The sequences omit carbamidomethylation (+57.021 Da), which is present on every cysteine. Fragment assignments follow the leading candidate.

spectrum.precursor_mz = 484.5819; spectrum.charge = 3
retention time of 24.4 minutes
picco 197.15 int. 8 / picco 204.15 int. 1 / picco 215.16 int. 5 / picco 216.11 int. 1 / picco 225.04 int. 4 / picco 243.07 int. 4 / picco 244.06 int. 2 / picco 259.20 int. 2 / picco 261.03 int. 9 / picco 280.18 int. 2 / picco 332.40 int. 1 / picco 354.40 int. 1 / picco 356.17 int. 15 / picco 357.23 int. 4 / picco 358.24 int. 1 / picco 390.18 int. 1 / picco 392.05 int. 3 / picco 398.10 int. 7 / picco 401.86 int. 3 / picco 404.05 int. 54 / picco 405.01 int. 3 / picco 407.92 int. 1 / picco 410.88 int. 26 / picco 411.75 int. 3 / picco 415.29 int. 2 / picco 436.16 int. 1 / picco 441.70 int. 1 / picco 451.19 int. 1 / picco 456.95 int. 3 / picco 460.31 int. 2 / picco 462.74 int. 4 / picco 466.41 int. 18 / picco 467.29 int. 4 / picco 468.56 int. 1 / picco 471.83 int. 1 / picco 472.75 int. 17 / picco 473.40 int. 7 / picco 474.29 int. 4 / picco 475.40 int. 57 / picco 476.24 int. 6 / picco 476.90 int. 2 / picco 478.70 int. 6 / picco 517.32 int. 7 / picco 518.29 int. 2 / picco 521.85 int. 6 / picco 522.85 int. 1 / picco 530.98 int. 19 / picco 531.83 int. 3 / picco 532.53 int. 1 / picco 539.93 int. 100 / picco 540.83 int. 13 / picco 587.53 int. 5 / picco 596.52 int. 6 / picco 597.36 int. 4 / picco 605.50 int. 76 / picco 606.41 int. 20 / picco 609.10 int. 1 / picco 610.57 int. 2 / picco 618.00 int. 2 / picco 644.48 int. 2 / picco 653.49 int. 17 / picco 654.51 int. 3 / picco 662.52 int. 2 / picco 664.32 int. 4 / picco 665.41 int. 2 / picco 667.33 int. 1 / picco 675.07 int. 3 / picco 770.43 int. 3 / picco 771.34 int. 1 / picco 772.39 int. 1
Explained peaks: 539.93 y9^2, 605.50 y10^2, 475.40 y8^2, 404.05 y10^3, 410.88 y7^2, 530.98 y9-H2O^2, 466.41 y8-H2O^2, 653.49 b11^2, 356.17 b3-H2O, 517.32 y5, 215.16 a2, 357.23 b3-H2O isotope, 243.07 b2, 664.32 y6, 518.29 y5 isotope
Rank 1: EIMEERFGQKGK, confident
Mods: none
Calculated mass: 1450.7238 Da
Backbone bonds with an ion: 7 of 11
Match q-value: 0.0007
Protein: Methylcytosine dioxygenase TET2 (TET2, Q6N021)
Stretches of unproven order: E1-I2, G8-G11

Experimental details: Enzyme used for proteolysis: trypsin. Note that the data were acquired on LTQ Orbitrap Elite with CID fragmentation. Low-resolution MS/MS; allow 0.5 m/z on fragment masses.